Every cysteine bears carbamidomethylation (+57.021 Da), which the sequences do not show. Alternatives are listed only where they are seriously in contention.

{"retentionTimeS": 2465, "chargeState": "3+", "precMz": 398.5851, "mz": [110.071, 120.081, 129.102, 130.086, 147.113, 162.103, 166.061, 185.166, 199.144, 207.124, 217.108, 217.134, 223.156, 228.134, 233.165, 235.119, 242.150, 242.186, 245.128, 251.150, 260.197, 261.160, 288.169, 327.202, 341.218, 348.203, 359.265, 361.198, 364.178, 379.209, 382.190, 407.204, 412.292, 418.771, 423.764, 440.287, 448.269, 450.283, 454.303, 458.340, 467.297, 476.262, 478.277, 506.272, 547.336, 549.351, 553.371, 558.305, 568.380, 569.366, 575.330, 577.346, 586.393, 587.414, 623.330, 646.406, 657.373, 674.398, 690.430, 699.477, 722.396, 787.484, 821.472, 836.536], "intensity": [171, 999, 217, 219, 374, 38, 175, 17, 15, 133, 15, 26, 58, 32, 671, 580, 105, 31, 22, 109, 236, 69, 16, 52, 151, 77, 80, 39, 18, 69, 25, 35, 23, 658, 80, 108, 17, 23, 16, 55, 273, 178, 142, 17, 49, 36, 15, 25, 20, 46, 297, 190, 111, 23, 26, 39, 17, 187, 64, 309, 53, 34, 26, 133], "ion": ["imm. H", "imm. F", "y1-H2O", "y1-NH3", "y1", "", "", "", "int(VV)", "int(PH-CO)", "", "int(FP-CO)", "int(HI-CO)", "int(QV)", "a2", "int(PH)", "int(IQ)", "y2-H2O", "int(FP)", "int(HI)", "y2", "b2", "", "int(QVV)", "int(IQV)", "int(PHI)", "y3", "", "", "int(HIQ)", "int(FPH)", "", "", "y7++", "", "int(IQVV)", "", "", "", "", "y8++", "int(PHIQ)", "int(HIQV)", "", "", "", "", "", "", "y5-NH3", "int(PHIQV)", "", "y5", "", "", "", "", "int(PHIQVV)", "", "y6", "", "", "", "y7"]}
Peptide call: LFPHIQVVIK, confident
PTMs: none | Chemical formula: C59H96N14O12 | Calculated monoisotopic mass: 1192.7332 Da | Error: +0.2 ppm | Intensity explained: 85% | Measured neutral mass: 1192.733 Da | Order not fixed by the main ion series: L1-F2, Q6-V7

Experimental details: Sample conditions: run type: standard. How were the ions fragmented? By HCD. The sample consists of synthetic peptides.